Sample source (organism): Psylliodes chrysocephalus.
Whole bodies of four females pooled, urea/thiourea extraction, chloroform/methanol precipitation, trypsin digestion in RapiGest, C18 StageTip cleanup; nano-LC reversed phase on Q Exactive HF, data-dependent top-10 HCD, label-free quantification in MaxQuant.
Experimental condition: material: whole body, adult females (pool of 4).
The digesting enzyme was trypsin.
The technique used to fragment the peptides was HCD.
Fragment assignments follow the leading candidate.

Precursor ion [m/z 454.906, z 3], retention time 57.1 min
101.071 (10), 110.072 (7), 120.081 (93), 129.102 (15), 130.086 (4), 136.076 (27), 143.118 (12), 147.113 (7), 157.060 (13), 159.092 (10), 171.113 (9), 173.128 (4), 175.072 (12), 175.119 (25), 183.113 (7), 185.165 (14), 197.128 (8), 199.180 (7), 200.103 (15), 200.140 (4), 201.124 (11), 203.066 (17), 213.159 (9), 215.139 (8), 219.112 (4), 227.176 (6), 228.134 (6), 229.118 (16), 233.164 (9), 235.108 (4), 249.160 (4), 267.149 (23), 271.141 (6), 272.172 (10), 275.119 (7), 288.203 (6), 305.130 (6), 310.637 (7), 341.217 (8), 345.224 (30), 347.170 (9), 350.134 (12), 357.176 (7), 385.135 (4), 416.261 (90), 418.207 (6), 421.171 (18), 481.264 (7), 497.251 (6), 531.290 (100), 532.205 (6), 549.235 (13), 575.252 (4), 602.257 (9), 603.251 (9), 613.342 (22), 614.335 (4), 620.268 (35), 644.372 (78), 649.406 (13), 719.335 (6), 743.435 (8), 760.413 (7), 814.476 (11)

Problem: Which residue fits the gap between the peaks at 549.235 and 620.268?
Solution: The gap is 71.033, which matches alanine (A), residue mass 71.037.

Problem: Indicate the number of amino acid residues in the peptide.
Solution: 13 residues.

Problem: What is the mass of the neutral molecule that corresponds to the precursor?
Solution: 1361.696 Da; that is (m/z − 1.00728) times 3.

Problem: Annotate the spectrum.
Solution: imm Q (101.07); imm F (120.08); int. AV-CO (143.12); int. AV (171.11); a2 (175.07); y1 (175.12); int. VI-CO (185.17); int. AQ (200.10); int. ID-CO (201.12); b2 (203.07); int. VI (213.16); int. FA (219.11); int. ID (229.12); int. AQA (271.14); y2 (288.20); y3 (345.22); int. FAQ (347.17); b3 (350.13); int. IDAG (357.18); y4 (416.26); int. FAQA (418.21); b4 (421.17); y5 (531.29); b5-NH3 (532.21); b5 (549.24); b6-H2O (602.26); b6 (620.27); y6 (644.37); b7 (719.34); y7 (743.44); y8 (814.48)

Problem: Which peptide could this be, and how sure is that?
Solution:
- SDFAQAVIDAGIR, 0.99